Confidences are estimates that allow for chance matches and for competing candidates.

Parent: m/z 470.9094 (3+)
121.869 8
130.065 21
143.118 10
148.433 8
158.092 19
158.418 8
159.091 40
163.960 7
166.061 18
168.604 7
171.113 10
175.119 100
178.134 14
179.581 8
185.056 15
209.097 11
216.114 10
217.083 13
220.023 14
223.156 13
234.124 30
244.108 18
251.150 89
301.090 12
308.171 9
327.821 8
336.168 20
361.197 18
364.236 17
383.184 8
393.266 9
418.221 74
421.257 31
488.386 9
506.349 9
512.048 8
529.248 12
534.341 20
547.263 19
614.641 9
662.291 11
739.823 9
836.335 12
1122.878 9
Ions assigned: {"175.119": "y1", "361.197": "y2", "418.221": "y3", "547.263": "y4", "662.291": "y5", "251.150": "b2", "364.236": "b3", "421.257": "b4", "534.341": "b5", "158.092": "y1-NH3", "529.248": "y4-H2O", "223.156": "a2", "506.349": "a5", "143.118": "internal LG-CO", "171.113": "internal LG", "216.114": "internal GW-CO", "244.108": "internal GW", "308.171": "internal HLG", "159.091": "immonium W"}
Candidates:
1) LHLGLTNDEGWR	secure
Modified residues: none
Formula: C62H95N19O19
Theoretical neutral mass: 1409.7052 Da
Intensity explained: 64%
Cleavages seen: 9 of 11
Order not fixed by the main ion series: L1-H2, T6-N7

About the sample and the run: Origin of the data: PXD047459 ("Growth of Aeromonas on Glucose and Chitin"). Organisms in this study: Aeromonas bestiarum and Aeromonas rivuli. Conditions of this sample: strain: DSM 13956; material: culture supernatant (secretome); medium: M9 minimal medium with amorphous chitin 0.5 g/L. Peptides were generated by digestion with trypsin. Instrument = Q Exactive HF; fragmentation = HCD.